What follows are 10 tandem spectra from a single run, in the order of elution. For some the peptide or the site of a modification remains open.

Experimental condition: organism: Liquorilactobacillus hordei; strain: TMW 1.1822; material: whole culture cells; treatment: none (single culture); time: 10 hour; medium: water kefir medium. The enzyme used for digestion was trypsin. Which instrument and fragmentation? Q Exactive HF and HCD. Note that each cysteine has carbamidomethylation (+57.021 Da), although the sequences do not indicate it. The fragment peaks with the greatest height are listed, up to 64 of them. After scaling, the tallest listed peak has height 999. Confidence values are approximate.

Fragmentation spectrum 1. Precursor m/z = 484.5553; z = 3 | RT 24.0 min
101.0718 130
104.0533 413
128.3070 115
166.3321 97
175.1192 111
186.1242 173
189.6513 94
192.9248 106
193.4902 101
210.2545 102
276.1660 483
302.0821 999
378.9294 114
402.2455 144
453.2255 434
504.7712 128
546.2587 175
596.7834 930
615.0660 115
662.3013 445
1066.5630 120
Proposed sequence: GAMTADDRGTAETR (prob. 90%)
Modifications: none
Calculated mass: 1450.6471 Da
Fragment matches:
101.0718 130 a2
104.0533 413 imm(M)
128.3070 115 none
166.3321 97 none
175.1192 111 y1
186.1242 173 none
189.6513 94 none
192.9248 106 none
193.4902 101 none
210.2545 102 none
276.1660 483 y2
302.0821 999 none
378.9294 114 none
402.2455 144 none
453.2255 434 y8++
504.7712 128 none
546.2587 175 y10++
596.7834 930 y11++
615.0660 115 none
662.3013 445 y12++
1066.5630 120 none

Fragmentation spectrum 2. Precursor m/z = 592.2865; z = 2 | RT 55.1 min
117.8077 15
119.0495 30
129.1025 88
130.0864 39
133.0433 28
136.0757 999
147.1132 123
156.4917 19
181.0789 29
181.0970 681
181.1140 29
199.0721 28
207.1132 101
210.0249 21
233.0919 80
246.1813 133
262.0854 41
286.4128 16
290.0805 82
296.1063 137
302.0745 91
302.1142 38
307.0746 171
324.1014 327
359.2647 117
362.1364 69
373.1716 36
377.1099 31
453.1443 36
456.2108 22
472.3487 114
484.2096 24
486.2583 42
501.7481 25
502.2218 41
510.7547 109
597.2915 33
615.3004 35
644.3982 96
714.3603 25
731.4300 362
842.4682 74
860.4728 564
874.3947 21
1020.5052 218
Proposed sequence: YCESGDILVK (prob. 99%)
Modifications: only the fixed ones
Calculated mass: 1182.5591 Da
Fragment matches:
117.8077 15 none
119.0495 30 none
129.1025 88 y1-H2O
130.0864 39 y1-NH3
133.0433 28 imm(C(cam))
136.0757 999 imm(Y)
147.1132 123 y1
156.4917 19 none
181.0789 29 none
181.0970 681 none
181.1140 29 none
199.0721 28 none
207.1132 101 none
210.0249 21 none
233.0919 80 none
246.1813 133 y2
262.0854 41 CE-CO internal
286.4128 16 none
290.0805 82 CE internal
296.1063 137 a2
302.0745 91 none
302.1142 38 none
307.0746 171 none
324.1014 327 b2
359.2647 117 y3
362.1364 69 none
373.1716 36 SGDI internal
377.1099 31 CES internal
453.1443 36 b3
456.2108 22 none
472.3487 114 y4
484.2096 24 none
486.2583 42 none
501.7481 25 y9-H2O++
502.2218 41 none
510.7547 109 y9++
597.2915 33 none
615.3004 35 none
644.3982 96 y6
714.3603 25 none
731.4300 362 y7
842.4682 74 y8-H2O
860.4728 564 y8
874.3947 21 none
1020.5052 218 y9

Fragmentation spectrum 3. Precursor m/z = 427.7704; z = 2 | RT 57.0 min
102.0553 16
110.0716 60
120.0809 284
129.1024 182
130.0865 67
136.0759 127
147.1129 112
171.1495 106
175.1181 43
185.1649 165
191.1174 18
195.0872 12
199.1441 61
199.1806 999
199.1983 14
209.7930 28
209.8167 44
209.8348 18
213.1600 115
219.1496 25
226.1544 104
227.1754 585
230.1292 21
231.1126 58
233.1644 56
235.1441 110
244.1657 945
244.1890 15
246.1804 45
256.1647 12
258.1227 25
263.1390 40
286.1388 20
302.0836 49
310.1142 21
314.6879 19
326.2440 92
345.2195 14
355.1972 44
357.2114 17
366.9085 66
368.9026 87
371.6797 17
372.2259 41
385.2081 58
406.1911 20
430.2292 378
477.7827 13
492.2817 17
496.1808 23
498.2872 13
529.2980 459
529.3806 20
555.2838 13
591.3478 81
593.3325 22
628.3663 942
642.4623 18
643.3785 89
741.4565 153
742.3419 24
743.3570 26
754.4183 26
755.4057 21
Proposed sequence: LLVVGEPK (prob. 99%)
Modifications: none
Calculated mass: 853.5273 Da
Fragment matches:
102.0553 16 imm(E)
110.0716 60 none
120.0809 284 none
129.1024 182 y1-H2O
130.0865 67 y1-NH3
136.0759 127 none
147.1129 112 y1
171.1495 106 VV-CO internal
175.1181 43 none
185.1649 165 LV-CO internal
191.1174 18 none
195.0872 12 none
199.1441 61 VV internal
199.1806 999 a2
199.1983 14 none
209.7930 28 none
209.8167 44 none
209.8348 18 none
213.1600 115 LV internal
219.1496 25 none
226.1544 104 y2-H2O
227.1754 585 b2
230.1292 21 none
231.1126 58 none
233.1644 56 none
235.1441 110 none
244.1657 945 y2
244.1890 15 none
246.1804 45 none
256.1647 12 VVG internal
258.1227 25 none
263.1390 40 none
286.1388 20 VGE internal
302.0836 49 none
310.1142 21 none
314.6879 19 y6++
326.2440 92 b3
345.2195 14 none
355.1972 44 y3-H2O
357.2114 17 none
366.9085 66 none
368.9026 87 none
371.6797 17 none
372.2259 41 none
385.2081 58 VVGE internal
406.1911 20 none
430.2292 378 y4
477.7827 13 none
492.2817 17 none
496.1808 23 none
498.2872 13 none
529.2980 459 y5
529.3806 20 none
555.2838 13 none
591.3478 81 none
593.3325 22 none
628.3663 942 y6
642.4623 18 none
643.3785 89 none
741.4565 153 y7
742.3419 24 none
743.3570 26 none
754.4183 26 none
755.4057 21 none

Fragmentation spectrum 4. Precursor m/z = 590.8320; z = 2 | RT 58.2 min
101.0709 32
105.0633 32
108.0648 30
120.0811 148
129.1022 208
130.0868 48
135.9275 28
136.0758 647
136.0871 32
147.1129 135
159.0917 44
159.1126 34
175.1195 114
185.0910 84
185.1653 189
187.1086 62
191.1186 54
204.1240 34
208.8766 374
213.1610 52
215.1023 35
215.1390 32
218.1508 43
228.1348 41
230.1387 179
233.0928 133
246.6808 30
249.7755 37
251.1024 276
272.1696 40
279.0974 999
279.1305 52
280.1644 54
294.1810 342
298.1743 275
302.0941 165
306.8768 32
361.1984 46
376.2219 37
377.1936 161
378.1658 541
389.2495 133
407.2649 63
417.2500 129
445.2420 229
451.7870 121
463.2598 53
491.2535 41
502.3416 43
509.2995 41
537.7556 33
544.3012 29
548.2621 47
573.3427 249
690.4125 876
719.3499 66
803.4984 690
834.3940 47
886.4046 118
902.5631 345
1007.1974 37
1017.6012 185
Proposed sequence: YDVITSLGGKK (prob. 99%)
Modifications: none
Calculated mass: 1179.6499 Da
Fragment matches:
101.0709 32 none
105.0633 32 none
108.0648 30 none
120.0811 148 none
129.1022 208 y1-H2O
130.0868 48 y1-NH3
135.9275 28 none
136.0758 647 imm(Y)
136.0871 32 none
147.1129 135 y1
159.0917 44 none
159.1126 34 none
175.1195 114 none
185.0910 84 none
185.1653 189 VI-CO internal
187.1086 62 DV-CO internal
191.1186 54 none
204.1240 34 none
208.8766 374 none
213.1610 52 VI internal
215.1023 35 DV internal
215.1390 32 IT internal
218.1508 43 none
228.1348 41 LGG internal
230.1387 179 none
233.0928 133 none
246.6808 30 none
249.7755 37 none
251.1024 276 a2
272.1696 40 none
279.0974 999 b2
279.1305 52 none
280.1644 54 none
294.1810 342 none
298.1743 275 none
302.0941 165 none
306.8768 32 none
361.1984 46 none
376.2219 37 none
377.1936 161 none
378.1658 541 b3
389.2495 133 y4
407.2649 63 none
417.2500 129 none
445.2420 229 none
451.7870 121 y9++
463.2598 53 none
491.2535 41 b4
502.3416 43 y5
509.2995 41 y10++
537.7556 33 none
544.3012 29 none
548.2621 47 none
573.3427 249 none
690.4125 876 y7
719.3499 66 none
803.4984 690 y8
834.3940 47 none
886.4046 118 none
902.5631 345 y9
1007.1974 37 none
1017.6012 185 y10

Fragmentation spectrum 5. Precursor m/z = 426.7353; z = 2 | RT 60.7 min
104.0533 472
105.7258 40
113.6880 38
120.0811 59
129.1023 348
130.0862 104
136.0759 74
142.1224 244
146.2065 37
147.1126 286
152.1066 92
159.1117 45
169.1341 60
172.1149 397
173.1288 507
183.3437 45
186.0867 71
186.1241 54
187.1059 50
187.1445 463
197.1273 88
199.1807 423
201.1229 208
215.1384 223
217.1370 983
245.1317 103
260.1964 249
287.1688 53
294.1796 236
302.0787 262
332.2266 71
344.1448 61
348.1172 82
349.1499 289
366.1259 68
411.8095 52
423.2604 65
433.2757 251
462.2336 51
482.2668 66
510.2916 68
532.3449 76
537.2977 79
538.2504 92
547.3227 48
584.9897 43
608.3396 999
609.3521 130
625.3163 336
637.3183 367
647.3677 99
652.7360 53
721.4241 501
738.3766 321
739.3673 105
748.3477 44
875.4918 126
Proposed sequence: MLANYLK (prob. 99%)
Modifications: none
Calculated mass: 851.4575 Da
Fragment matches:
104.0533 472 imm(M)
105.7258 40 none
113.6880 38 none
120.0811 59 none
129.1023 348 y1-H2O
130.0862 104 y1-NH3
136.0759 74 imm(Y)
142.1224 244 none
146.2065 37 none
147.1126 286 y1
152.1066 92 none
159.1117 45 none
169.1341 60 none
172.1149 397 none
173.1288 507 none
183.3437 45 none
186.0867 71 none
186.1241 54 none
187.1059 50 none
187.1445 463 none
197.1273 88 none
199.1807 423 none
201.1229 208 none
215.1384 223 none
217.1370 983 a2
245.1317 103 b2
260.1964 249 y2
287.1688 53 none
294.1796 236 none
302.0787 262 none
332.2266 71 none
344.1448 61 none
348.1172 82 none
349.1499 289 ANY internal
366.1259 68 none
411.8095 52 none
423.2604 65 y3
433.2757 251 none
462.2336 51 LANY internal
482.2668 66 none
510.2916 68 none
532.3449 76 none
537.2977 79 y4
538.2504 92 none
547.3227 48 none
584.9897 43 none
608.3396 999 y5
609.3521 130 none
625.3163 336 none
637.3183 367 none
647.3677 99 none
652.7360 53 none
721.4241 501 y6
738.3766 321 none
739.3673 105 none
748.3477 44 none
875.4918 126 none
Likely co-fragmented peptide: LTVSDLDVTGKK [z=3] - b2 215.14, y3 332.23, y4 433.28, y5 532.34, y6 647.37

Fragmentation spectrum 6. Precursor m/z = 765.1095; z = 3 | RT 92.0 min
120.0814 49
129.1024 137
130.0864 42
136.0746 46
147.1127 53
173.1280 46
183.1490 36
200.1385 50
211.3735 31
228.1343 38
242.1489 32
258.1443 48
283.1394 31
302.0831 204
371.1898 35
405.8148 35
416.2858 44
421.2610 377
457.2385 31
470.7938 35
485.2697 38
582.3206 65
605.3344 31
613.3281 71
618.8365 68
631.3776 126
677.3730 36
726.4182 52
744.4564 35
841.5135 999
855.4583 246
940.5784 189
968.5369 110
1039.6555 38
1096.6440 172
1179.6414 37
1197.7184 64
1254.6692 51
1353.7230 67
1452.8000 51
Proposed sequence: KVNDGVIELQTGVVPLSQGVIK (prob. 99%)
Modifications: none
Calculated mass: 2292.3053 Da
Fragment matches:
120.0814 49 none
129.1024 137 y1-H2O
130.0864 42 y1-NH3
136.0746 46 none
147.1127 53 y1
173.1280 46 none
183.1490 36 none
200.1385 50 none
211.3735 31 none
228.1343 38 none
242.1489 32 LQ internal
258.1443 48 TGV internal
283.1394 31 none
302.0831 204 none
371.1898 35 ELQ internal
405.8148 35 none
416.2858 44 y4
421.2610 377 y8++
457.2385 31 b4
470.7938 35 y9++
485.2697 38 none
582.3206 65 PLSQGV internal
605.3344 31 none
613.3281 71 b6
618.8365 68 b12-H2O++
631.3776 126 y6
677.3730 36 b13++
726.4182 52 b7
744.4564 35 y7
841.5135 999 y8
855.4583 246 b8
940.5784 189 y9
968.5369 110 b9
1039.6555 38 y10
1096.6440 172 none
1179.6414 37 b11-H2O
1197.7184 64 y12
1254.6692 51 b12
1353.7230 67 b13
1452.8000 51 b14

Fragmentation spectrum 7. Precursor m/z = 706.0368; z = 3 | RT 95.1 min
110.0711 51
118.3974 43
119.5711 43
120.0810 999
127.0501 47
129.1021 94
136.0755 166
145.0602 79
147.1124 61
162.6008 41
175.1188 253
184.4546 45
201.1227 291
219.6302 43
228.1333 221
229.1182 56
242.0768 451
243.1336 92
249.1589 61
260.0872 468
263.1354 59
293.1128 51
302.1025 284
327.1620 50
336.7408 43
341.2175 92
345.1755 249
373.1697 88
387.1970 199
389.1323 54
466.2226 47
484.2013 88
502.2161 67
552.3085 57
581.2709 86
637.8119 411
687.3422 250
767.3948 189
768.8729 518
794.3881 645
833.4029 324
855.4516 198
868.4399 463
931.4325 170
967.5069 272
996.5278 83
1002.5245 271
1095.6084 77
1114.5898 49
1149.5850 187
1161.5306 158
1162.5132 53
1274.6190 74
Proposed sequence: KVQLVGDDFFVTNTEYLK (prob. 90%)
Modifications: none
Calculated mass: 2115.0888 Da
Fragment matches:
110.0711 51 none
118.3974 43 none
119.5711 43 none
120.0810 999 imm(F)
127.0501 47 none
129.1021 94 y1-H2O
136.0755 166 imm(Y)
145.0602 79 none
147.1124 61 y1
162.6008 41 none
175.1188 253 none
184.4546 45 none
201.1227 291 none
219.6302 43 none
228.1333 221 none
229.1182 56 none
242.0768 451 none
243.1336 92 none
249.1589 61 none
260.0872 468 none
263.1354 59 none
293.1128 51 none
302.1025 284 none
327.1620 50 none
336.7408 43 none
341.2175 92 VQL internal
345.1755 249 none
373.1697 88 none
387.1970 199 none
389.1323 54 none
466.2226 47 none
484.2013 88 none
502.2161 67 none
552.3085 57 y4
581.2709 86 none
637.8119 411 none
687.3422 250 none
767.3948 189 y6
768.8729 518 none
794.3881 645 none
833.4029 324 none
855.4516 198 b8
868.4399 463 y7
931.4325 170 none
967.5069 272 y8
996.5278 83 none
1002.5245 271 b9
1095.6084 77 none
1114.5898 49 y9
1149.5850 187 b10
1161.5306 158 none
1162.5132 53 none
1274.6190 74 none

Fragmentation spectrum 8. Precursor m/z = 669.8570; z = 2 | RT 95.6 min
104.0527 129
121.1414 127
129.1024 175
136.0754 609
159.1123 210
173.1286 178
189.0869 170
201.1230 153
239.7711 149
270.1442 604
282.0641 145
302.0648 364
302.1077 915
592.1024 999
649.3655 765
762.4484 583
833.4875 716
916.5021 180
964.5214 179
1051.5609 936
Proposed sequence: TSVSMAIFNQLK (prob. 99%)
Modifications: none
Calculated mass: 1337.7013 Da
Fragment matches:
104.0527 129 imm(M)
121.1414 127 none
129.1024 175 y1-H2O
136.0754 609 none
159.1123 210 none
173.1286 178 none
189.0869 170 b2
201.1230 153 none
239.7711 149 none
270.1442 604 b3-H2O
282.0641 145 none
302.0648 364 none
302.1077 915 none
592.1024 999 none
649.3655 765 y5
762.4484 583 y6
833.4875 716 y7
916.5021 180 none
964.5214 179 y8
1051.5609 936 y9

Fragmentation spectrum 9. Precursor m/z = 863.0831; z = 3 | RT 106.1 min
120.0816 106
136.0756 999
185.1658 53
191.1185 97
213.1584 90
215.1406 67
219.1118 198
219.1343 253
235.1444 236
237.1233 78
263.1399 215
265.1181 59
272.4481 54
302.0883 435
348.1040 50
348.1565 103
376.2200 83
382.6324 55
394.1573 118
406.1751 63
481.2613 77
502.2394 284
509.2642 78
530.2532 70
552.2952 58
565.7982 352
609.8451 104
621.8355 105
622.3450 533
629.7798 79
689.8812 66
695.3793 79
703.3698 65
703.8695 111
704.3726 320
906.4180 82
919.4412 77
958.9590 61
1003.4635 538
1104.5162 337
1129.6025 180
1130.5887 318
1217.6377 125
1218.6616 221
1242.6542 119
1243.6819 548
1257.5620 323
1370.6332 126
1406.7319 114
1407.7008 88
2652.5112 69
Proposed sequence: MLLEHFDANEGIITPWESDLEK (prob. 60%); alternatively another sequence or form (prob. 40%)
Fragment matches:
120.0816 106 imm(F)
136.0756 999 none
185.1658 53 none
191.1185 97 none
213.1584 90 none
215.1406 67 none
219.1118 198 none
219.1343 253 none
235.1444 236 none
237.1233 78 none
263.1399 215 none
265.1181 59 none
272.4481 54 none
302.0883 435 none
348.1040 50 none
348.1565 103 none
376.2200 83 none
382.6324 55 none
394.1573 118 none
406.1751 63 none
481.2613 77 none
502.2394 284 y8++
509.2642 78 none
530.2532 70 none
552.2952 58 none
565.7982 352 none
609.8451 104 none
621.8355 105 none
622.3450 533 none
629.7798 79 none
689.8812 66 none
695.3793 79 none
703.3698 65 none
703.8695 111 none
704.3726 320 none
906.4180 82 y7
919.4412 77 none
958.9590 61 none
1003.4635 538 y8
1104.5162 337 y9
1129.6025 180 none
1130.5887 318 none
1217.6377 125 none
1218.6616 221 none
1242.6542 119 none
1243.6819 548 none
1257.5620 323 b11
1370.6332 126 b12
1406.7319 114 none
1407.7008 88 none
2652.5112 69 none

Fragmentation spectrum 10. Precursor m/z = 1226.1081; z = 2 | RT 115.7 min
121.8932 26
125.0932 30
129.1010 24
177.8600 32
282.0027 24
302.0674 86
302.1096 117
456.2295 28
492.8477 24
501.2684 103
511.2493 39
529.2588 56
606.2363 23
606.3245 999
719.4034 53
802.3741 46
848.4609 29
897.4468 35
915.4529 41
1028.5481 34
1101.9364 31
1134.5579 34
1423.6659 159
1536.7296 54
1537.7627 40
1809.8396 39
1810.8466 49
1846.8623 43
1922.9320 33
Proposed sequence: LGSDGVLCLLSDSTNAEIPNFTK (prob. 90%)
Modifications: only the fixed ones
Calculated mass: 2450.1999 Da
Fragment matches:
121.8932 26 none
125.0932 30 none
129.1010 24 y1-H2O
177.8600 32 none
282.0027 24 none
302.0674 86 none
302.1096 117 none
456.2295 28 none
492.8477 24 none
501.2684 103 none
511.2493 39 b6-H2O
529.2588 56 b6
606.2363 23 none
606.3245 999 y5
719.4034 53 y6
802.3741 46 b8
848.4609 29 y7
897.4468 35 b9-H2O
915.4529 41 b9
1028.5481 34 b10
1101.9364 31 none
1134.5579 34 y10
1423.6659 159 y13
1536.7296 54 y14
1537.7627 40 none
1809.8396 39 y16
1810.8466 49 y16 M+1
1846.8623 43 none
1922.9320 33 y17